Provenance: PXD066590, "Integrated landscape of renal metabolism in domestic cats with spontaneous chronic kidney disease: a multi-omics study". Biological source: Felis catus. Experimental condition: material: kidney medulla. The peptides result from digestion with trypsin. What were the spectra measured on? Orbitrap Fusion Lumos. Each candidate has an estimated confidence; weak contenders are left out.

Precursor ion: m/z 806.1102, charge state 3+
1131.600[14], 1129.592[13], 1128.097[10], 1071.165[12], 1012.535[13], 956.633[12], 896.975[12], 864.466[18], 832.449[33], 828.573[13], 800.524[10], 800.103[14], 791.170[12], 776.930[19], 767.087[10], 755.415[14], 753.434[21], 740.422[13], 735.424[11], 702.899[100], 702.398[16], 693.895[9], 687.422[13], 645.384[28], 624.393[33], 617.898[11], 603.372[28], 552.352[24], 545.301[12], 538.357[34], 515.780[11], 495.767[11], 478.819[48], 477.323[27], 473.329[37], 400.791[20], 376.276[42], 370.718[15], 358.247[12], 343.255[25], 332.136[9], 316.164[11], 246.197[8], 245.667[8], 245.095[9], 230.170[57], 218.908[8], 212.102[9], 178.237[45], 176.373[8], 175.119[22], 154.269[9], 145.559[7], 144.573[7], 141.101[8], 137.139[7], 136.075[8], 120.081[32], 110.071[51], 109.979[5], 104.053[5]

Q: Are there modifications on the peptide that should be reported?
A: Yes, the peptide has a TMT 6/10/11-plex tag on the N-terminus, a TMT 6/10/11-plex tag on K1 and a TMT 6/10/11-plex tag on K14.

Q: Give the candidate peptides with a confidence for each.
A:
- (tmt)-K(tmt)QIQFADDMQEFTK(tmt)	firm

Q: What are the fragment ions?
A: immonium M (104.053), immonium F (120.081), whole tag (230.170), b2^2 (358.247), y1 (376.276), y2 (477.323), b4^2 (478.819), b5^2 (552.352), y3 (624.393), b7^2 (645.384), b8-H2O^2 (693.895), b8^2 (702.899), y4-H2O (735.424), y4 (753.434), precursor-H2O^3 (800.103), b3 (828.573), b10^2 (832.449), y5-NH3 (864.466), b11^2 (896.975), b4 (956.633), y6 (1012.535)

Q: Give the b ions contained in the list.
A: b2, b3, b4, b5, b7, b8, b10 and b11.

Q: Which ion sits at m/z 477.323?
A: The annotation at m/z 477.323 is y2, which stands for the last 2 residues (TK), charge 1+.